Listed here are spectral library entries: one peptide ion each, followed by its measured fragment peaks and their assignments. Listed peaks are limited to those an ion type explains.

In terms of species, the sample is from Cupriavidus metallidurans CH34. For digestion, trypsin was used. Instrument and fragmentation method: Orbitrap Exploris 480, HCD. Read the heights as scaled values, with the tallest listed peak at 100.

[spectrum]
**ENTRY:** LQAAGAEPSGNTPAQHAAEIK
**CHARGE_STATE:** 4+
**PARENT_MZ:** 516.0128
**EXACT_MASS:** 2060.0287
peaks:
157.096 [42] internal-PS-CO
167.081 [19] internal-PS-H2O
185.092 [33] internal-PS
200.103 [69] internal-QA
201.087 [31] internal-AE
225.123 [31] b2-NH3
242.149 [100] b2
258.108 [20] internal-GAE
260.197 [96] y2
271.140 [61] internal-QAA
313.187 [54] b3
356.159 [26] internal-PSGN
384.224 [22] b4
441.246 [23] b5
460.274 [21] y4
482.762 [36] y9++
512.284 [31] b6
524.287 [37] y10-H2O++
524.782 [20] y10-NH3++
531.320 [36] y5
581.300 [38] y11-H2O++
653.331 [63] y13-H2O++
668.374 [39] y6
701.859 [47] y14-H2O++
796.428 [22] y7
867.469 [24] y8
964.523 [55] y9
Conf.: 99%

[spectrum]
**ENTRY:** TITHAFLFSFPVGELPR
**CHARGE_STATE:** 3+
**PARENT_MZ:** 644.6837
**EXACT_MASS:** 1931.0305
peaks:
175.119 [21] y1
187.145 [9] a2
197.129 [29] b2-H2O
255.145 [12] y2-NH3
272.172 [18] y2
383.191 [15] internal-PVGE
384.223 [20] y7++
524.283 [25] b5
571.320 [82] y5
670.390 [42] y6
671.358 [26] b6
767.440 [100] y7
784.444 [28] b7
1000.521 [19] b9-H2O
Conf.: 99%

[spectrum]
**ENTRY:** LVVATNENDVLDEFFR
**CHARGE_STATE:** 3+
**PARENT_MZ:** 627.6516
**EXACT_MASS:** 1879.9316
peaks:
175.119 [37] y1
185.165 [77] a2
201.124 [9] internal-LD-CO
213.160 [55] b2
229.118 [13] internal-LD
244.092 [19] internal-NE
305.161 [18] y2-NH3
312.228 [13] b3
322.186 [21] y2
469.256 [20] y3
598.295 [42] y4
713.328 [79] y5
826.405 [100] y6
925.485 [19] y7
956.479 [14] b9
Conf.: 99%

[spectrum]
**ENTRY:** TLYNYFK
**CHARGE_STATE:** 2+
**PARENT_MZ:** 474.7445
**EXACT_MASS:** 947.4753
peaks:
120.081 [71] immonium F
129.102 [26] y1-H2O
130.086 [12] y1-NH3
136.075 [50] immonium Y
147.112 [19] y1
187.144 [100] a2
215.138 [9] b2
250.118 [5] internal-YN-CO
278.113 [26] internal-YN
294.182 [14] y2
441.174 [10] internal-YNY
457.245 [16] y3
571.289 [6] y4
734.349 [19] y5
Conf.: 99%